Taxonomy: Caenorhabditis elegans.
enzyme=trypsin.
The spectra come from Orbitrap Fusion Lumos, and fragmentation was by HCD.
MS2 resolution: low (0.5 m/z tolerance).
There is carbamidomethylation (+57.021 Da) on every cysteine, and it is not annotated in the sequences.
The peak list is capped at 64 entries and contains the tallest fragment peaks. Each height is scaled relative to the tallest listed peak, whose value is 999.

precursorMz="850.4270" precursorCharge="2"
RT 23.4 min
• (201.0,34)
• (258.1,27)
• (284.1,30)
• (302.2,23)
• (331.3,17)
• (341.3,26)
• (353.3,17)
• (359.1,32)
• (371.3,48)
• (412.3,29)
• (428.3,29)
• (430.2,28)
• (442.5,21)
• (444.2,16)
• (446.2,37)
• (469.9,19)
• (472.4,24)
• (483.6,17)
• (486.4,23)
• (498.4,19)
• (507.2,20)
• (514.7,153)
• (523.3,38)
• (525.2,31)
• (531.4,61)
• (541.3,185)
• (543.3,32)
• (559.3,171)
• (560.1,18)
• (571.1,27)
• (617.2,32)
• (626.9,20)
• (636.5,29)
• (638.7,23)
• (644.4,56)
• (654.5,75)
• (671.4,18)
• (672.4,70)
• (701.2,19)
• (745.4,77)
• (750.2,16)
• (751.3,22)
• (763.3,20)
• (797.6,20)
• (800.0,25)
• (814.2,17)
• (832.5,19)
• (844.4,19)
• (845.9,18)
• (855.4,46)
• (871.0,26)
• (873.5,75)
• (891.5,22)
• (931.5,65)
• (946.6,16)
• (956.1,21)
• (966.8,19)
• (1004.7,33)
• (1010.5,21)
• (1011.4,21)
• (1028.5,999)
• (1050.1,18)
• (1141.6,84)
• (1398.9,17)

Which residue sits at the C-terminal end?
Residue: histidine (H).

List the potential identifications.
AETSGLIPPYQMKQH
Probability correct: 99%

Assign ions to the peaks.
y3 (412.3), y4 (543.3), y5 (671.4), y7 (931.5), y8 (1028.5), y8^2+ (514.7), y9 (1141.6), b2 (201.0), b3 (302.2), b5 (446.2), b6 (559.3), b7 (672.4), b4-H2O (371.3), b5-H2O (428.3), b6-H2O (541.3), b8-H2O (751.3), a6 (531.4), a7 (644.4)

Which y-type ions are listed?
y3, y4, y5, y7, y8 and y9.

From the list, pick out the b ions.
b2, b3, b5, b6 and b7.

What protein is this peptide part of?
Cytochrome b-c1 complex subunit 7 (CELE_T02H6.11, Q9N5E4), residues 116 to 130.

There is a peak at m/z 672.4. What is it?
m/z 672.4 represents b7, namely the first 7 residues (AETSGLI), charge 1+.